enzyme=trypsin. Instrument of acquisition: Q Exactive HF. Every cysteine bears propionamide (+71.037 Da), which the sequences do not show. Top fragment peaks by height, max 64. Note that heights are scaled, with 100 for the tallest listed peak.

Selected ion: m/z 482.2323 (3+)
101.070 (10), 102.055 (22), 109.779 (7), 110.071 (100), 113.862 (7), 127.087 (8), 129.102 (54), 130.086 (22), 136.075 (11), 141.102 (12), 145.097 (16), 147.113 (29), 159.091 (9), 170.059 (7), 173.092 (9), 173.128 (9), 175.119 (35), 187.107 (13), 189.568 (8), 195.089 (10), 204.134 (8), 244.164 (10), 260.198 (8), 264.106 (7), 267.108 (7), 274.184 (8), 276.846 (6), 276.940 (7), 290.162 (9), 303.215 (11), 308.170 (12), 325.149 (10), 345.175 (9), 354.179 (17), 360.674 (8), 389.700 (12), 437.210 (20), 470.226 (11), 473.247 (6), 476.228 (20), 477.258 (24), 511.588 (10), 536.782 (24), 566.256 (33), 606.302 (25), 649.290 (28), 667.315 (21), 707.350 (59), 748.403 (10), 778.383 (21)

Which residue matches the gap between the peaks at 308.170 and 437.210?
The gap equals 129.040 and corresponds to glutamate (E), which has a residue mass of 129.043.

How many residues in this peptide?
It contains 12 residues.

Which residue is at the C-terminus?
That is arginine (R).

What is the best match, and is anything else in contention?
{"HGLEETATECKR": "99%"}

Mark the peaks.
immonium H at 110.07, y5 at 707.35, y1 at 175.12, b5 at 566.26, b6-18 at 649.29, y4 at 606.30, y3 at 477.26, immonium E at 102.06, y6 at 778.38, b6 at 667.32, precursor-18^3 at 476.23, b4 at 437.21, y5^2 at 354.18, internal-TA-28 at 145.10, b3 at 308.17, y6^2 at 389.70, y2 at 303.22, b2 at 195.09, b6-18^2 at 325.15, b3-18 at 290.16, internal-TA at 173.09, y5-18^2 at 345.18, b7-18^2 at 360.67

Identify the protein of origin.
Estradiol 17-beta-dehydrogenase 11 (HSD17B11, Q2KIS5), residues 87 to 98.

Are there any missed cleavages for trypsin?
After K11; 1 in total.

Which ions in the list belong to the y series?
y1, y2, y3, y4, y5 and y6.

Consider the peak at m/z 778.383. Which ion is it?
For m/z 778.383, the assignment is y6: the last 6 residues (ATECKR), charge 1+.